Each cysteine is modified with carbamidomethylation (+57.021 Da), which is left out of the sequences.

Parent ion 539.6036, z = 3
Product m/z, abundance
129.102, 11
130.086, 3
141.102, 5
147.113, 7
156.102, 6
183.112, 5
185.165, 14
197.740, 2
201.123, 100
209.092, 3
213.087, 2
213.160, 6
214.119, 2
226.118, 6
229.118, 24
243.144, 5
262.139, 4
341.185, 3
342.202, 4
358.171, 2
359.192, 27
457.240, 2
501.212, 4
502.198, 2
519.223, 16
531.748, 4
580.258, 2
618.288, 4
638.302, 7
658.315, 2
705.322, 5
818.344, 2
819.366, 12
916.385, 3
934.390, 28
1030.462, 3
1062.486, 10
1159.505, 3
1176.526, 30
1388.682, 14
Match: DIIVNKDNSVCPDK [0.99]
Formula: C67H113N19O25S
Monoisotopic mass: 1615.7876 Da
Intensity explained: 91%
Cleavages seen: 12 of 13
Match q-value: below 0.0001
From protein: Pyrroloquinoline quinone-dependent pyranose dehydrogenase beta-propeller domain-containing protein (SMACR_09305, A0A8S8ZWW0)
Residues: 393-406
Protein's organism: Sordaria macrospora
Measured neutral mass: 1615.789 Da
Order not shown by the fragments: D1-I2
Annotation: {"a2": 201.123, "y10": 1176.526, "y8": 934.390, "y3": 359.192, "b2": 229.118, "y4": 519.223, "IV-CO internal": 185.165, "y12": 1388.682, "y7": 819.366, "y1-H2O": 129.102, "y9": 1062.486, "y1": 147.113, "y11++": 638.302, "IV internal": 213.160, "NK internal": 243.144, "y6": 705.322, "y9++": 531.748, "y2": 262.139, "y5": 618.288, "y4-H2O": 501.212, "b3": 342.202, "y1-NH3": 130.086, "y10-NH3": 1159.505, "y8-H2O": 916.385, "y3-H2O": 341.185, "VN internal": 214.119, "NKD internal": 358.171, "y4-NH3": 502.198, "PD internal": 213.087, "VNKD internal": 457.240, "y10-NH3++": 580.258}

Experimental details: Sample origin: Sordaria macrospora. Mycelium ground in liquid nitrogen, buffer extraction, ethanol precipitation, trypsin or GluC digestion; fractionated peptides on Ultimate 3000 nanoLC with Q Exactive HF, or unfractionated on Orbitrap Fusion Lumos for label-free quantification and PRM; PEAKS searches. Experimental condition: strain: R19027 (wild type); genotype: wild type; genome: PRJNA391581; material: mycelium; time: 7 days; medium: BMM liquid medium; method: trypsin digestion, pH 8. enzyme=trypsin.